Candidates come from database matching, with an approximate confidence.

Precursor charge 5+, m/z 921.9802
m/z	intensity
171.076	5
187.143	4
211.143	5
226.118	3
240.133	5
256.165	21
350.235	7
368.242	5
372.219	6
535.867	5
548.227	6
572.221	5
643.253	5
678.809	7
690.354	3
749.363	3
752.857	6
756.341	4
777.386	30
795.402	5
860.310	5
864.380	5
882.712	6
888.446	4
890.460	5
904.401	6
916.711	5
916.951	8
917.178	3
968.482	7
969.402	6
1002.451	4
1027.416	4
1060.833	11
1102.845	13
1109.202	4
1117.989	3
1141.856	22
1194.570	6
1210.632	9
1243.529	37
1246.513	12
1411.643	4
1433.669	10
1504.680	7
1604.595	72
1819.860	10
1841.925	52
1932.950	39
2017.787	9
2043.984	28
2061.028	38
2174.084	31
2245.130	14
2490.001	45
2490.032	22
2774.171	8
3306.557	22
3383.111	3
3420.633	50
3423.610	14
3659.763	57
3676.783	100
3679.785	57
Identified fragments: 1604.595 -> y13, 860.310 -> y14(2+), 2017.787 -> y18, 548.227 -> b5, 904.401 -> b8, 1243.529 -> b11, 678.809 -> b12(2+), 2490.032 -> b21, 882.712 -> b23(3+), 2774.171 -> b25
Rank 1: C[+39.9949]LPGHWGLSHDLLGC[+57.0215]RPC[+57.0215]DC[+57.0215]DVGGALDPQC[+57.0215]DEGTGQC[+57.0215]HC[+57.0215]R
Chance of being right: 0.35
Alternative assignments: -

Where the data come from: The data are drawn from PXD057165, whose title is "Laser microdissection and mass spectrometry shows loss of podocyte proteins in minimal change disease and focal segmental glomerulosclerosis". Source organism: Homo sapiens. Sample details: material: kidney glomeruli (laser-microdissected, FFPE biopsy); clinical group: membranous nephropathy. Proteins were proteolysed with trypsin. Spectrometer: Q Exactive.